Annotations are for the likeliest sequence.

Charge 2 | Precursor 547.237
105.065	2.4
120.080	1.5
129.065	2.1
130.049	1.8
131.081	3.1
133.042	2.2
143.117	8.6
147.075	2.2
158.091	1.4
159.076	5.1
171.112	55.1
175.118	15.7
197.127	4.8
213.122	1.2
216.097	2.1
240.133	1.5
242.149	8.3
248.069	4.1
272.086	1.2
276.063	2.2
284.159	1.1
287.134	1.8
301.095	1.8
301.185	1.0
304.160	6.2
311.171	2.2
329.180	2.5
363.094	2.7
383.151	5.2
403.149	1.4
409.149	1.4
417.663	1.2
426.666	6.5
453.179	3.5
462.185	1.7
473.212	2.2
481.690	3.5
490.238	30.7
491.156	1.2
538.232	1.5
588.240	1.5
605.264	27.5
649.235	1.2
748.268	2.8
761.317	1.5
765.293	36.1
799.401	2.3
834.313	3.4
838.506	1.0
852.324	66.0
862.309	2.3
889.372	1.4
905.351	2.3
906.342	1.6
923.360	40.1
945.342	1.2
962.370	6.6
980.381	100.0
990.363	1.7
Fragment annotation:
  175.118 y1 +R
  304.160 y2 +E
  490.238 y3 +W
  605.264 y4 +D
  765.293 y5 +C[Carbamidomethyl]
  383.151 y5^2
  852.324 y6 +S
  426.666 y6^2
  923.360 y7 +A
  462.185 y7^2
  980.381 y8 +G
  171.112 b2 +LG
  242.149 b3 +A
  329.180 b4 +S
  158.091 y1-17
  287.134 y2-17
  473.212 y3-17
  588.240 y4-17
  748.268 y5-17
  834.313 y6-18
  417.663 y6-18^2
  905.351 y7-18
  906.342 y7-17
  453.179 y7-18^2
  962.370 y8-18
  481.690 y8-18^2
  311.171 b4-18
  143.117 a2
  301.185 a4
  538.232 p-18^2
  129.065 internal-GA
  131.081 internal-AS-28
  159.076 internal-AS
  216.097 internal-GAS
  248.069 internal-SC[Carbamidomethyl]
  276.063 internal-C[Carbamidomethyl]D
  363.094 internal-SC[Carbamidomethyl]D
  133.042 imm. C(cam)
Best candidate: LGASC[Carbamidomethyl]DWER (confident, 99%)
Calculated monoisotopic mass: 1092.4658 Da; Matched intensity: 93%; Bond coverage: 8 of 8; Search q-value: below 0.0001; Taxon: Flavobacterium johnsoniae; Precursor neutral mass: 1092.459 Da; Stretches of unproven order: none

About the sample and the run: Taxonomy: Flavobacterium johnsoniae UW101. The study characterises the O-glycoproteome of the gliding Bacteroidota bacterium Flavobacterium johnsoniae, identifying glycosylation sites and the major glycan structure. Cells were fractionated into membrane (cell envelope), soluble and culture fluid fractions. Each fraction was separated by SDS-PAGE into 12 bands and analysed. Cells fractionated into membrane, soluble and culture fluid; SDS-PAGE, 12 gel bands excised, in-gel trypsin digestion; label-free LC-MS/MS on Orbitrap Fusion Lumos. Experimental condition: strain: UW101; material: soluble fraction; extract: SDS-PAGE gel bands, trypsin digest. enzyme=trypsin. The experiment used Orbitrap Fusion Lumos as its mass spectrometer.